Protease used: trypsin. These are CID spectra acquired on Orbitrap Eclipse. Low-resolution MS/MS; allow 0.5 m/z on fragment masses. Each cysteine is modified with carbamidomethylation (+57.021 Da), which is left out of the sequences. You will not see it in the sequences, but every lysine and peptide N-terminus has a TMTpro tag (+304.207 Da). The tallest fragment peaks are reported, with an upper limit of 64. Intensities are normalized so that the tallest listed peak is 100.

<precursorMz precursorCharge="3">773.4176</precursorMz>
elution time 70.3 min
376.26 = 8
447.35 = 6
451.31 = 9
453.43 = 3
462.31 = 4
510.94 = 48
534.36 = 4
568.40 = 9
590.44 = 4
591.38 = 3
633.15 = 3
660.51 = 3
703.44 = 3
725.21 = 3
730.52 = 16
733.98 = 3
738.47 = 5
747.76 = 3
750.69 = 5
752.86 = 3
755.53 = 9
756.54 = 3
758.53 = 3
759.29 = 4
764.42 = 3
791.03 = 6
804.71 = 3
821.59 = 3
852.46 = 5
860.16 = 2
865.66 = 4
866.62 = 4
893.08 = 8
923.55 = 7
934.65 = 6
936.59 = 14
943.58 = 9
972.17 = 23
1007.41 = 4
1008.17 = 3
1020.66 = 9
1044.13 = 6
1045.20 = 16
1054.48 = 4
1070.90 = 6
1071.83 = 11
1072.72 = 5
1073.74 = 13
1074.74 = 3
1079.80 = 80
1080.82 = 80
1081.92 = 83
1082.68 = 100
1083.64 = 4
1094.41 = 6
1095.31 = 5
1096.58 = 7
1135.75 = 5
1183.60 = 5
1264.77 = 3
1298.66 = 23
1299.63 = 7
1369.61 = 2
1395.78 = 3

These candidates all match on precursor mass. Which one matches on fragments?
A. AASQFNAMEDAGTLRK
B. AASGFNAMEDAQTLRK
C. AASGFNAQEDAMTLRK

B (AASGFNAMEDAQTLRK). Number of matched b and y ions: 13 for A, 26 for B and 16 for C.

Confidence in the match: 99%
Peak identities: 510.94 [y(6) 2+] | 1298.66 [b(10)] | 972.17 [y(15) 2+] | 936.59 [y(14) 2+] | 568.40 [y(7) 2+] | 1020.66 [y(6)] | 451.31 [y(1)] | 376.26 [b(1)] | 893.08 [y(13) 2+] | 923.55 [b(7)] | 1299.63 [b(10) iso1] | 934.65 [b(15) 2+] | 447.35 [b(2)] | 852.46 [b(6)] | 1135.75 [y(7)] | 738.47 [b(5)] | 1183.60 [b(9)] | 590.44 [y(2)-NH3] | 1054.48 [b(8)] | 534.36 [b(3)] | 733.98 [y(10) 2+] | 1395.78 [y(9)] | 1264.77 [y(8)] | 821.59 [y(4)] | 1369.61 [b(11)]